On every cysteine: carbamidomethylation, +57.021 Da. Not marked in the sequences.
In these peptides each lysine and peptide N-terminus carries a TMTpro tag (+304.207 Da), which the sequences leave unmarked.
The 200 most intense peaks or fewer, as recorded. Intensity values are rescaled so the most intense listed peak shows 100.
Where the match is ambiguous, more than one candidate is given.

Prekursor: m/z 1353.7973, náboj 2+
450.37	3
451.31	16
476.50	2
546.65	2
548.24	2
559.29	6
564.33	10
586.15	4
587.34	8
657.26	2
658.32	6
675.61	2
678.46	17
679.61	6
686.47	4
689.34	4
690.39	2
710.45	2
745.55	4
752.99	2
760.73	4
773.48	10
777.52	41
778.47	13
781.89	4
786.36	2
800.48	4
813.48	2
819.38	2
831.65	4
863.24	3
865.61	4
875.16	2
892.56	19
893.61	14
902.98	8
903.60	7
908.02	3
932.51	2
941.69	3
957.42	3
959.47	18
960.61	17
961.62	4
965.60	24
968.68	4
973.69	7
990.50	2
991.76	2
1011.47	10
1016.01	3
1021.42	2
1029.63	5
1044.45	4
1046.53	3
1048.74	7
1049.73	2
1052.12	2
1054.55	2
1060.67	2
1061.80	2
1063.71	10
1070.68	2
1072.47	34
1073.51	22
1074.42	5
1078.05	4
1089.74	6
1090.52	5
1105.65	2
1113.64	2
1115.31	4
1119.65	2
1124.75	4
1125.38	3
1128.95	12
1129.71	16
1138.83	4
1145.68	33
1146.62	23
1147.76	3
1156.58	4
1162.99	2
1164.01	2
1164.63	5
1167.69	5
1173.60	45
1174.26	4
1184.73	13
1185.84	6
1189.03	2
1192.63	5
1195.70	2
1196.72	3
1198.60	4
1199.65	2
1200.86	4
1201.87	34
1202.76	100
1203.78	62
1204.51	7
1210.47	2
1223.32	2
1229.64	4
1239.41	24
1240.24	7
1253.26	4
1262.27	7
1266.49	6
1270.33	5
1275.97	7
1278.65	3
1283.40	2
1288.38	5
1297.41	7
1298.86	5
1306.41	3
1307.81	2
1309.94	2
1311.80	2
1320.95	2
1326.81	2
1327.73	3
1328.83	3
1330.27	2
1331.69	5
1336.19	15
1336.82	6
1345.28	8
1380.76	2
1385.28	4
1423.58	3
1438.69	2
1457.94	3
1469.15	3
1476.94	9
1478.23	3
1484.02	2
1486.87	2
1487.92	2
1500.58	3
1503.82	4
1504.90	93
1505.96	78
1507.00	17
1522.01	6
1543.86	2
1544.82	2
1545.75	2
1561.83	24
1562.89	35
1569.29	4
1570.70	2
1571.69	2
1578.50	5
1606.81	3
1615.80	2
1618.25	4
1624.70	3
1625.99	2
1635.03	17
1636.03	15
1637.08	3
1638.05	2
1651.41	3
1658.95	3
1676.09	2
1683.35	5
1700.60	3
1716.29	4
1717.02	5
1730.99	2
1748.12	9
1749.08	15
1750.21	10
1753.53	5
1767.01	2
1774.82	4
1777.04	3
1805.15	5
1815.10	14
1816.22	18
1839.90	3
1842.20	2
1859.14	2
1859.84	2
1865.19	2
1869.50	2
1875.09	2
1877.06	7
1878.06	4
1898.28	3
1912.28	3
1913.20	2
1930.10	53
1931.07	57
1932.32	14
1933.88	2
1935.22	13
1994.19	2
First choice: GPQVSGELKGPGVDVNLK - 99%
Chemical formula: C102[13C]21H207N25[15N]6O35
Theoretical neutral mass: 2705.5898 Da
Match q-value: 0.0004
Neutral mass: 2705.580 Da
Residues the ladder does not order: P2-Q3
Explained peaks:
451.31 y(1)
559.29 a(3)
564.33 y(2)
587.34 b(3)
658.32 a(4)
678.46 y(3)
679.61 y(3) M+1
686.47 b(4)
745.55 a(5)
773.48 b(5)
777.52 y(4)
778.47 y(4) M+1
892.56 y(5)
959.47 b(7)
965.60 b(14)++
991.76 y(6)
1048.74 y(7)
1049.73 y(7) M+1
1072.47 b(8)
1073.51 b(8) M+1
1145.68 y(8)
1146.62 y(8) M+1
1173.60 y(17)++
1184.73 y(9)-H2O
1185.84 y(9)-H2O M+1
1202.76 y(9)
1203.78 y(9) M+1
1476.94 a(9)
1504.90 b(9)
1505.96 b(9) M+1
1561.83 b(10)
1635.03 y(10)
1636.03 y(10) M+1
1658.95 b(11)
1748.12 y(11)
1815.10 b(13)
1816.22 b(13) M+1
1859.14 y(12)-H2O
1877.06 y(12)
1878.06 y(12) M+1
1930.10 b(14)
1931.07 b(14) M+1

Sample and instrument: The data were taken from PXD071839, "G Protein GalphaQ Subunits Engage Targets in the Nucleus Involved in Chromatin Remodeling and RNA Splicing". The sample was sourced from Homo sapiens. Sample conditions: strain: HEK293A; material: cells; extract: streptavidin pulldown of biotinylated proteins; multiplexed conditions: Galphaq(Q209L)-TurboID, Galphaq(wild type)-TurboID, TurboID-CaaX control. The protease here was trypsin. Acquisition details: instrument Orbitrap Fusion, fragmentation CID. Low-resolution MS/MS; allow 0.5 m/z on fragment masses.